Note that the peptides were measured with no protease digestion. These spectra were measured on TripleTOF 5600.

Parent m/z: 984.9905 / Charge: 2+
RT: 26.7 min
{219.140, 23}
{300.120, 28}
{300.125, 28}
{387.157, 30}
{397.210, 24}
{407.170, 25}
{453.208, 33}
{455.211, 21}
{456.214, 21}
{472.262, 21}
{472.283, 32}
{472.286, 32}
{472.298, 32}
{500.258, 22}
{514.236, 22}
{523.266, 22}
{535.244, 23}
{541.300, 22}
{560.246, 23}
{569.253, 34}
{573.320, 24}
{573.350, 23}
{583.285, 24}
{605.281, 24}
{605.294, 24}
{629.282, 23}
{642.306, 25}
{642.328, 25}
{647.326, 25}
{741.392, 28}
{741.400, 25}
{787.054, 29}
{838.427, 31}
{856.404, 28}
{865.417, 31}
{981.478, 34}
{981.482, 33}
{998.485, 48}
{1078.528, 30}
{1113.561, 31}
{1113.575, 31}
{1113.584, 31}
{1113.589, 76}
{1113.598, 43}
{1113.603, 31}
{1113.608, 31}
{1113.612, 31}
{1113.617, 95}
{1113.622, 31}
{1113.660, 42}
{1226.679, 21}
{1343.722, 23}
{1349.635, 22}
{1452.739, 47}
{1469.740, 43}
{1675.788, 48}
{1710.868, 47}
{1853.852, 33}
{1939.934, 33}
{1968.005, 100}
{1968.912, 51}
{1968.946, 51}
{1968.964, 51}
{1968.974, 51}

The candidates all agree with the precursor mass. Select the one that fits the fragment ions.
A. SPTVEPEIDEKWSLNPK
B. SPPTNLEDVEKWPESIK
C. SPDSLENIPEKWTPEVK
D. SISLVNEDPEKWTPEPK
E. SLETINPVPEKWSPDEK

Option: C; peptide: SPDSLENIPEKWTPEVK.

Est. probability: 0.99
Interpreted peaks: 1968.974: precursor; 1452.739: y12-17; 1469.740: y12; 1113.598: y9; 472.283: y4; 387.157: b4; 300.120: b3; 741.392: y6-18; 856.404: b8; 573.320: y5; 629.282: b6; 500.258: y8-17(2+); 1226.679: y10